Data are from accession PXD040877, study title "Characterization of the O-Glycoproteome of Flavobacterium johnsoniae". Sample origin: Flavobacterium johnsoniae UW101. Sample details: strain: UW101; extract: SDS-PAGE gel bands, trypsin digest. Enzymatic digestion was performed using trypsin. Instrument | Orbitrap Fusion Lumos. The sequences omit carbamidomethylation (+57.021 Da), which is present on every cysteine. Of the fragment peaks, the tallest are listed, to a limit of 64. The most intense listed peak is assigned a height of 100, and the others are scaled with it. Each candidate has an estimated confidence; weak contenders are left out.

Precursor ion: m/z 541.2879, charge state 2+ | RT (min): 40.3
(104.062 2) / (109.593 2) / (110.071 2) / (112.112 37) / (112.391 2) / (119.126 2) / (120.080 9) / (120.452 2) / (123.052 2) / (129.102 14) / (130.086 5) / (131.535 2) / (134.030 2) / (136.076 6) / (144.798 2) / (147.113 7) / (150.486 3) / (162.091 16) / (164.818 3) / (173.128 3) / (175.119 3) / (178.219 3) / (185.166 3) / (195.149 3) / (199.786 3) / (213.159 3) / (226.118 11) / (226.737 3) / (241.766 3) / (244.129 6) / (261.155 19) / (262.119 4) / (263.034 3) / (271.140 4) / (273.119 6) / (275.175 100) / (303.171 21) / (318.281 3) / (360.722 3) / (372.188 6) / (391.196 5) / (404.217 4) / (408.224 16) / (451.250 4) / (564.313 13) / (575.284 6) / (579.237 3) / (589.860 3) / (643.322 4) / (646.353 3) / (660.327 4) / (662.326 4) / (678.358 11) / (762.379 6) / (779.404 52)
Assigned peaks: 147.113 = y1 +K, 261.155 = y2 +N, 408.224 = y3 +F, 564.313 = y5 +GV, 678.358 = y6 +N, 779.404 = y7 +T, 303.171 = b2 +[Delta:H(2)C(2)]-YL, 404.217 = b3 +T, 575.284 = b5 +NG, 129.102 = y1-H2O, 130.086 = y1-NH3, 244.129 = y2-NH3, 391.196 = y3-NH3, 762.379 = y7-NH3, 162.091 = a1, 275.175 = a2, 262.119 = internal FN, 271.140 = internal NGV, 273.119 = internal TNG, 372.188 = internal TNGV, 120.080 = imm F, 136.076 = imm Y
ID: [Delta:H(2)C(2)]-YLTNGVFNK
Estimated confidence: probable, 85%
Other possibilities: other - unlikely, 15%
Monoisotopic mass: 1080.5604 Da; Intensity explained: 71%; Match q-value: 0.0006; From protein: Chitinase ChiA (chiA, A5FB63); Organism: Flavobacterium johnsoniae; Observed mass: 1080.561 Da; Order not shown by the fragments: Y1-L2